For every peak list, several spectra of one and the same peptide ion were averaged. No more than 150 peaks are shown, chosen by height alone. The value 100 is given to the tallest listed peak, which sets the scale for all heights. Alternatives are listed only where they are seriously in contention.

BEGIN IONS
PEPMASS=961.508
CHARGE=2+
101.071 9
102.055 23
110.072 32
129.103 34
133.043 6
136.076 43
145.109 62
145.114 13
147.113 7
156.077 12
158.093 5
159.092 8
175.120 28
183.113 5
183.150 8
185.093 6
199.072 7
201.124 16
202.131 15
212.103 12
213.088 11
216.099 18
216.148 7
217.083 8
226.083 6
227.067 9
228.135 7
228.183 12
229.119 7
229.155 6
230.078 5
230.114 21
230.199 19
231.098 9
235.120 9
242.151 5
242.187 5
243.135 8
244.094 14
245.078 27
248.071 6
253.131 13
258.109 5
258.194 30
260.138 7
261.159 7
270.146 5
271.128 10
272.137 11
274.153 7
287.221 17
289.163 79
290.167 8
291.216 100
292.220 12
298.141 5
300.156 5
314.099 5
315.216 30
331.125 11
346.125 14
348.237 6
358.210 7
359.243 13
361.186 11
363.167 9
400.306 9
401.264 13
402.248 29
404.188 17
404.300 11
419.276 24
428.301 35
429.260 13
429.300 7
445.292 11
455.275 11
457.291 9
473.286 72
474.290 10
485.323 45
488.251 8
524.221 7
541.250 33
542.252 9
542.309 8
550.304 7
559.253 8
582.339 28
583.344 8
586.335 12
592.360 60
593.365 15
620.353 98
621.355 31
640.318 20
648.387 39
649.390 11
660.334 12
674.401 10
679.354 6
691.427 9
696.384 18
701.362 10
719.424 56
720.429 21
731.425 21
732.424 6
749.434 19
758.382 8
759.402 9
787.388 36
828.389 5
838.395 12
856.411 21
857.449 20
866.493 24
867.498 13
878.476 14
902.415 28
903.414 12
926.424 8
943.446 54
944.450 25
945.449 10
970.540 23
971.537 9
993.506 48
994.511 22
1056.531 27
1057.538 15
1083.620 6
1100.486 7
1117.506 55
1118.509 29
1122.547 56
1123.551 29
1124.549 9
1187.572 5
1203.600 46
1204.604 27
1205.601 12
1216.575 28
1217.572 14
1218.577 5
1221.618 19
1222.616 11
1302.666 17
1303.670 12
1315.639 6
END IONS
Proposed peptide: [iTRAQ4plex]-LTNFVFLSC[Carbamidomethyl]NYQK[iTRAQ4plex]
Reliability: very strong
Mods: an iTRAQ 4-plex tag on the N-terminus, carbamidomethylation on C9 and an iTRAQ 4-plex tag on K13 | Share of listed intensity explained: 42% | Bonds covered: 12 of 12 | Residues whose order the peaks leave open: none
Ion assignments: 101.071 Imm-Q, 133.043 Imm-C(cam), 136.076 Imm-Y, 145.109 whole tag, 230.199 a1+, 258.194 b1+, 291.216 y1+, 292.220 y1+ isotope, 359.243 b2+, 361.186 internal NFV, 363.167 internal TNF, 401.264 y2-H2O+, 402.248 y2-NH3+, 419.276 y2+, 445.292 a3+, 455.275 b3-H2O+, 473.286 b3+, 474.290 b3+ isotope, 582.339 y3+, 583.344 y3+ isotope, 592.360 a4+, 593.365 a4+ isotope, 620.353 b4+, 621.355 b4+ isotope, 679.354 y4-NH3+, 691.427 a5+, 696.384 y4+, 719.424 b5+, 720.429 b5+ isotope, 856.411 y5+, 866.493 b6+, 867.498 b6+ isotope, 926.424 y6-NH3+, 943.446 y6+, 944.450 y6+ isotope, 945.449 y6+ 2nd isotope, 1056.531 y7+, 1057.538 y7+ isotope, 1203.600 y8+, 1204.604 y8+ isotope, 1205.601 y8+ 2nd isotope, 1302.666 y9+, 1303.670 y9+ isotope

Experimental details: The sample was obtained from Plasmodium falciparum. Note that fragmentation was by HCD.